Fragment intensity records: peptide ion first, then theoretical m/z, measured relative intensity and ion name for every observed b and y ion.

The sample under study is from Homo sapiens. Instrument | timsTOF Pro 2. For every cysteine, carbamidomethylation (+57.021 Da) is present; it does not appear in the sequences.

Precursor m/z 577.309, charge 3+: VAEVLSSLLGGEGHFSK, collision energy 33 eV
288.150 34 <y5^2>; 300.155 100 <b3>;
381.213 39 <y3>; 399.224 31 <b4>;
409.693 51 <y8^2>; 518.272 49 <y4>;
575.294 48 <y5>; 599.340 39 <b6>;
609.809 59 <y12^2>; 666.351 54 <y13^2>;
686.372 30 <b7>; 704.336 44 <y6>;
761.358 45 <y7>; 815.925 64 <y16^2>;
818.379 86 <y8>; 931.463 32 <y9>;
1131.579 27 <y11>; 1218.611 22 <y12>;
1430.764 18 <y14>

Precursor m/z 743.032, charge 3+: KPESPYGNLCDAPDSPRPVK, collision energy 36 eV
437.209 100 <b8^2>; 442.230 68 <b4>;
596.388 49 <y5>; 631.280 84 <b11^2>;
683.420 62 <y6>; 702.346 77 <b6>;
759.367 89 <b7>; 798.447 91 <y7>;
844.907 68 <y15^2>; 873.410 43 <b8>;
895.500 48 <y8>; 936.949 71 <y17^2>;
942.931 54 <b17^2>; 966.537 31 <y9>;
986.494 53 <b9>; 1241.594 17 <y11>;
1261.552 58 <b11>; 1332.589 35 <b12>

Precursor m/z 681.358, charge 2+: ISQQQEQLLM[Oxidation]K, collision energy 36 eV
294.148 43 <y2>; 407.232 58 <y3>;
457.241 10 <b4>; 520.316 100 <y4>;
585.299 83 <b5>; 648.375 69 <y5>;
714.342 5 <b6>; 777.417 5 <y6>;
842.400 89 <b7>; 905.476 57 <y7>;
1033.535 85 <y8>; 1068.568 40 <b9>;
1248.625 48 <y10>

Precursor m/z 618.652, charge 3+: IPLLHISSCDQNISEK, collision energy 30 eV
387.747 100 <b7^2>; 476.271 36 <y4>;
574.371 62 <b5>; 640.793 93 <y11^2>;
687.455 27 <b6>; 709.322 52 <y12^2>;
718.373 91 <y6>; 746.385 66 <b13^2>;
822.406 71 <y14^2>; 870.933 62 <y15^2>;
993.431 48 <y8>

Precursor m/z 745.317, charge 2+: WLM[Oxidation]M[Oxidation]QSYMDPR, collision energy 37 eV
272.172 100 <y2>; 300.171 58 <b2>;
387.199 48 <y3>; 447.206 72 <b3>;
594.241 41 <b4>; 681.302 43 <y5>;
722.300 61 <b5>; 768.334 57 <y6>;
896.393 65 <y7>; 1043.428 33 <y8>;
1190.464 45 <y9>; 1218.463 25 <b9>;
1303.548 24 <y10>

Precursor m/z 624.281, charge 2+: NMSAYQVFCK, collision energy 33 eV
454.212 57 <y3>; 553.280 85 <y4>;
681.339 100 <y5>; 844.402 39 <y6>;
915.439 49 <y7>; 1002.471 94 <y8>

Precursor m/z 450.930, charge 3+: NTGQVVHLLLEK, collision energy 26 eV
276.155 66 <y2>; 376.737 89 <y6^2>;
389.239 51 <y3>; 425.233 81 <b8^2>;
475.805 9 <y8^2>; 502.324 54 <y4>;
539.835 70 <y9^2>; 568.345 72 <y10^2>;
615.408 66 <y5>; 618.869 100 <y11^2>;
752.466 54 <y6>; 851.535 22 <y7>

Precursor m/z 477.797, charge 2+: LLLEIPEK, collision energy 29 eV
227.175 100 <b2>; 373.208 78 <y3>;
486.292 46 <y4>; 582.386 62 <b5>;
615.335 67 <y5>; 728.419 85 <y6>;
841.503 45 <y7>